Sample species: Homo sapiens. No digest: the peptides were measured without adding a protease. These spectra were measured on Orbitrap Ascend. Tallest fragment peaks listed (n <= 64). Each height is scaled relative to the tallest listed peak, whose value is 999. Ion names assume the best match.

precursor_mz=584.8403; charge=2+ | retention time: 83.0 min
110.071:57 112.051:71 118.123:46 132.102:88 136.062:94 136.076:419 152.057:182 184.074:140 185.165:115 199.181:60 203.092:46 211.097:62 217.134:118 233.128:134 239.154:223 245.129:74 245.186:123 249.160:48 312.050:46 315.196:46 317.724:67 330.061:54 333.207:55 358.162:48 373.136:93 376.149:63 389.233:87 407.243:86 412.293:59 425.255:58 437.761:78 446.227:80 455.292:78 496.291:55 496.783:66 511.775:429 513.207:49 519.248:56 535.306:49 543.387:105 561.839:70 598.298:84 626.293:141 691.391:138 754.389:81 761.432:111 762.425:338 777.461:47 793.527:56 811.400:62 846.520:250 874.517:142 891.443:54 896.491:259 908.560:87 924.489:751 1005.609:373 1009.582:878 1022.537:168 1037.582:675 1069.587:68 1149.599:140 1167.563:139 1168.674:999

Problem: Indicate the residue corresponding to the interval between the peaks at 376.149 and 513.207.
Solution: Gap of 137.058 observed, consistent with residue mass 137.059 for histidine (H).

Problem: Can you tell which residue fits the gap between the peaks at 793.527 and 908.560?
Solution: The step is 115.033; aspartate (D) has residue mass 115.027 and matches it.

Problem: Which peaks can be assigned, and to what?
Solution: y1 at 132.102; y2 at 245.186; y5 at 543.387; y7 at 793.527; y8 at 908.560; y9 at 1005.609; b3 at 376.149; b4 at 513.207; b5 at 626.293; b6 at 754.389; b7 at 811.400; b8 at 924.489; b9 at 1037.582; a2 at 233.128; a5 at 598.298; a9 at 1009.582; precursor at 1168.674; int. IKGL at 412.293; immonium H at 110.071; immonium Y at 136.076

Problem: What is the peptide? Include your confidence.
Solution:
* YPDHIKGLIL (almost certain)
Likely interfering peptide: FPYAQRQFL/2 at m/z 585.31, with b2 at 245.129; y5 at 691.391; y6 at 762.425; b7 at 891.443; y8 at 1022.537